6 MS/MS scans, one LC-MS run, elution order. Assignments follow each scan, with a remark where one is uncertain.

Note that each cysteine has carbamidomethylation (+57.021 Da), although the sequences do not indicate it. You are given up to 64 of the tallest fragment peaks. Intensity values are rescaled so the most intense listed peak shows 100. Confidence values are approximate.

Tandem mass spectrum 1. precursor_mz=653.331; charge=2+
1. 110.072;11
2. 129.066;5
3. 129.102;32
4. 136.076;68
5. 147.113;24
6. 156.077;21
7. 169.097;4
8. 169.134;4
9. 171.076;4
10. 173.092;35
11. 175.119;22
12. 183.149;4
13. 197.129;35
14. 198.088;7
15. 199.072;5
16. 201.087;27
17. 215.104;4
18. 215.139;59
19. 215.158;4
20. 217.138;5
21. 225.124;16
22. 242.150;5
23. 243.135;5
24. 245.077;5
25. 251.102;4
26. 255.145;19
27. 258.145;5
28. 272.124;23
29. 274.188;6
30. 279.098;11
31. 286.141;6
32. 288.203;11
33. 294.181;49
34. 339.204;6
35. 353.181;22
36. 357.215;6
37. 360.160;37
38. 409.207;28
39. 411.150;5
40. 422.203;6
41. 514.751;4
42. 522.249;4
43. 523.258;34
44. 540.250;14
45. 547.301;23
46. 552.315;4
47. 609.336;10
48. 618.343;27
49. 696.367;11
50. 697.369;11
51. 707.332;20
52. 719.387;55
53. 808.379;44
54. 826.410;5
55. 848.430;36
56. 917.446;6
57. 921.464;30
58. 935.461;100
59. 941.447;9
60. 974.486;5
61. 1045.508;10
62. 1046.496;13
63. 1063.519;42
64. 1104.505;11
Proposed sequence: EIQSETACVIR - 0.90
Explained peaks:
- TA internal, 173.092
- y1, 175.119
- a2, 215.139
- b2-H2O, 225.124
- IQ internal, 242.150
- b2, 243.135
- y2, 288.203
- b3-H2O, 353.181
- y9-H2O++, 523.258
- y4, 547.301
- y5, 618.343
- y6, 719.387
- y7, 848.430
- y8-H2O, 917.446
- y8, 935.461
- y9-H2O, 1045.508
- y9-NH3, 1046.496
- y9, 1063.519

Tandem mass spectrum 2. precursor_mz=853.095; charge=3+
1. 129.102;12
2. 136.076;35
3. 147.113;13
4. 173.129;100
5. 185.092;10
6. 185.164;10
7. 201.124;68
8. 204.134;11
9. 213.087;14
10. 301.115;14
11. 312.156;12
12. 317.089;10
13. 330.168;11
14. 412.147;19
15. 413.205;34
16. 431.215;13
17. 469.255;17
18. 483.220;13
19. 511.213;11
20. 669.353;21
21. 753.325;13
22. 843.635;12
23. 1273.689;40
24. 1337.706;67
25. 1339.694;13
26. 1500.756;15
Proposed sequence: SIETVQGQDVYPAAQQM(ox)LIHQGK - 0.90
Explained peaks:
- y1-H2O, 129.102
- Imm-Y, 136.076
- y1, 147.113
- a2, 173.129
- b2, 201.124
- y2, 204.134
- GQD internal, 301.115
- b3-H2O, 312.156
- b3, 330.168
- b4-H2O, 413.205
- b4, 431.215
- y4, 469.255
- y12++, 669.353
- y12, 1337.706
- y13, 1500.756

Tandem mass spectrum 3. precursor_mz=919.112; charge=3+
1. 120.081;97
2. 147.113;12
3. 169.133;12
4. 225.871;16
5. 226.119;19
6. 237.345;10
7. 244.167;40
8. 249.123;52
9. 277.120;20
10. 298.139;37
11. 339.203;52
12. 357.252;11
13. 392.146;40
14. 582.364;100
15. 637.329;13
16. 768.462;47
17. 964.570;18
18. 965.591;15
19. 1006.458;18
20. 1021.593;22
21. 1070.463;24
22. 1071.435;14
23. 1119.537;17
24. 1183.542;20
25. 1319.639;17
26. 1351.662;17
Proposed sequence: FEDASETSSSHNGVTNAGPVSVPQLPK - 0.90
Explained peaks:
- Imm-F, 120.081
- y1, 147.113
- PQ internal, 226.119
- y2, 244.167
- a2, 249.123
- b2, 277.120
- PQL internal, 339.203
- y3, 357.252
- b3, 392.146
- y5, 582.364
- y7, 768.462
- y9, 964.570
- y10, 1021.593

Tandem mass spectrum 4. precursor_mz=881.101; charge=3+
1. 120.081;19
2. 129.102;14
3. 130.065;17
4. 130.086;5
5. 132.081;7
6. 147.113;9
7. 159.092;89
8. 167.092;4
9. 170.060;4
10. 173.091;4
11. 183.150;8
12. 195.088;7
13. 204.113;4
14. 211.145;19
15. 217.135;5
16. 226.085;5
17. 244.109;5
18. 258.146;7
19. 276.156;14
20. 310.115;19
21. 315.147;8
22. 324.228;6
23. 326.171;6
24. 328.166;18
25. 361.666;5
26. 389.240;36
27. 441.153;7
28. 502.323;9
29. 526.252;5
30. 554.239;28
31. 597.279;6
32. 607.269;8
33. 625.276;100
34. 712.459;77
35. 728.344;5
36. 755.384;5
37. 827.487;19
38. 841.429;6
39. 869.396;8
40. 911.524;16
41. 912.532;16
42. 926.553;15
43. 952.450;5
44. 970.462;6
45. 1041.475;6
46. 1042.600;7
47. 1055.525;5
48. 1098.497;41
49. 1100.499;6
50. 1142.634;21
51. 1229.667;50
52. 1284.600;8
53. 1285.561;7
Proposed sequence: GHDMLAPFTAGWQSTDVDPLIIEK - 0.99
Explained peaks:
- Imm-F, 120.081
- y1-H2O, 129.102
- y1-NH3, 130.086
- y1, 147.113
- Imm-W, 159.092
- a2, 167.092
- TA internal, 173.091
- PL-CO internal, 183.150
- b2, 195.088
- PL internal, 211.145
- GW internal, 244.109
- y2-H2O, 258.146
- y2, 276.156
- b3, 310.115
- WQ internal, 315.147
- PLI internal, 324.228
- DPL internal, 326.171
- b7++, 361.666
- y3, 389.240
- b4, 441.153
- y4, 502.323
- b5, 554.239
- a6, 597.279
- b6-H2O, 607.269
- b6, 625.276
- y6, 712.459
- y7, 827.487
- b8, 869.396
- y8, 926.553
- b10, 1041.475
- b11, 1098.497
- y10, 1142.634
- y11, 1229.667

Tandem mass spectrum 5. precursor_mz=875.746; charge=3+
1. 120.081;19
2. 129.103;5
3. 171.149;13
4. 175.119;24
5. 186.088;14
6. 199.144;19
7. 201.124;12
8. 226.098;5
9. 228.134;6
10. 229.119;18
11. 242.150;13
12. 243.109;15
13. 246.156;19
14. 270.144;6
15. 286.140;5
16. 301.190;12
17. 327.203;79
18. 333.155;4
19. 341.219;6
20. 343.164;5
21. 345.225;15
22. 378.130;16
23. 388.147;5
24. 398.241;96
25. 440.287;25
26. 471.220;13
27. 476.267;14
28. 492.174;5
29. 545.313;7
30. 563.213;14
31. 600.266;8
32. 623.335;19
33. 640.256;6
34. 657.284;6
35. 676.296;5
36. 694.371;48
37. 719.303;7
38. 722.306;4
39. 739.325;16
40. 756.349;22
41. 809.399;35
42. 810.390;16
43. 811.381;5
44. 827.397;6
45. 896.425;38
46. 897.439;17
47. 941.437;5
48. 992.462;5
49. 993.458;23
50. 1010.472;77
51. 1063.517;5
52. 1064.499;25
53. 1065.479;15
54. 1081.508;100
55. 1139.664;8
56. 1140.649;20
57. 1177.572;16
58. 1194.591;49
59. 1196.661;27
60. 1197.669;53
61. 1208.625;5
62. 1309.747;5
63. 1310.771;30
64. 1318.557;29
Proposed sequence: VENQEGVANFDDILANSDAFMVAR - 0.99
Explained peaks:
- Imm-F, 120.081
- y1, 175.119
- AN internal, 186.088
- a2, 201.124
- GVA internal, 228.134
- b2, 229.119
- NQ internal, 243.109
- y2, 246.156
- EGV internal, 286.140
- ANF internal, 333.155
- b3, 343.164
- y3, 345.225
- FDD internal, 378.130
- ANSD internal, 388.147
- b4, 471.220
- y4, 476.267
- NFDD internal, 492.174
- b5, 600.266
- y5, 623.335
- b6-NH3, 640.256
- b6, 657.284
- y6, 694.371
- b7-NH3, 739.325
- b7, 756.349
- y7, 809.399
- b8, 827.397
- y8, 896.425
- b9, 941.437
- y9-H2O, 992.462
- y9-NH3, 993.458
- y9, 1010.472
- y10, 1081.508
- y11-NH3, 1177.572
- y11, 1194.591
- b12, 1318.557
Probable second peptide in the scan: VVQIIGPVLDVAFPPGK (2+), giving b2 199.144, y3 301.190, b3 327.203, y4 398.241, b4 440.287, y5 545.313, y13 1309.747

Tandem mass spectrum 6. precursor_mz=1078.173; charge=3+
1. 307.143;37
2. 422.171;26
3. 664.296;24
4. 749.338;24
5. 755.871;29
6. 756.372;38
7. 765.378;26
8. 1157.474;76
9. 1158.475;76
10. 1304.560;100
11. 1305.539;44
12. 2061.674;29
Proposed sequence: IFVHGLGWDTTAETLTSVFGSYGEIEDCK - 0.60
Explained peaks:
- y2, 307.143
- y3, 422.171
- y5, 664.296
- b14-H2O++, 755.871
- b14-H2O++ 13C, 756.372
- y10, 1157.474
- y10 13C, 1158.475

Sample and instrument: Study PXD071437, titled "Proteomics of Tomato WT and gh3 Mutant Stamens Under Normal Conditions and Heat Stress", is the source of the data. The sample was sourced from Solanum lycopersicum. Stamens ground, lysed in SDT buffer, FASP tryptic digestion, nano-UPLC coupled to Q Exactive Plus orbitrap mass spectrometer. Experimental condition: strain: Micro-Tom; material: stamens from 10 mm floral buds. Proteins were subjected to digestion with trypsin.